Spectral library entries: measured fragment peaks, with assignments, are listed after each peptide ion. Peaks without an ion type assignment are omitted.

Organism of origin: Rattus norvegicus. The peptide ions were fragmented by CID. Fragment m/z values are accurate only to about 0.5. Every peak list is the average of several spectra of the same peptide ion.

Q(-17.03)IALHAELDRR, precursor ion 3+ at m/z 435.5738
166.2 (37) y2++, 175.1 (9) y1+, 280.3 (23) y4++, 296.1 (5) b3+, 299.7 (29) y7+++, 331.2 (20) y2+, 337.3 (22) y8+++, 361.0 (52) y9+++,
380.4 (70) y6++, 409.3 (5) b4+, 448.9 (100) y7++, 505.5 (37) y8++, 541.1 (54) y9++, 546.4 (10) b5+, 566.2 (18) b10++, 746.4 (7) b7+,
747.4 (3) b7+ iso1, 974.5 (13) b9+, 975.4 (5) b9+ iso1
Assignment confidence: very strong

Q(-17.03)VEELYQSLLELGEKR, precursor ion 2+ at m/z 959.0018
303.3 (26) y2+, 340.1 (10) b3+, 469.2 (52) b4+, 470.1 (11) b4+ iso1, 489.3 (35) y4+, 554.2 (11) a5+, 582.2 (64) b5+, 583.3 (23) b5+ iso1,
602.4 (69) y5+, 603.4 (18) y5+ iso1, 668.6 (23) y11++, 713.4 (11) y6-H2O+, 725.2 (32) y12++, 731.4 (70) y6+, 732.5 (24) y6+ iso1, 745.2 (47) b6+,
746.2 (19) b6+ iso1, 780.6 (10) y13-H2O++, 789.6 (34) y13++, 844.6 (76) y7+, 845.5 (34) y7+ iso1, 854.0 (12) y14++, 940.5 (20) y8-NH3+, 949.9 (14) precursor-H2O++,
1026.6 (9) y9-H2O+, 1044.6 (100) y9+, 1045.6 (48) y9+ iso1, 1172.6 (57) y10+, 1173.6 (36) y10+ iso1, 1335.7 (56) y11+, 1336.7 (37) y11+ iso1
Assignment confidence: very strong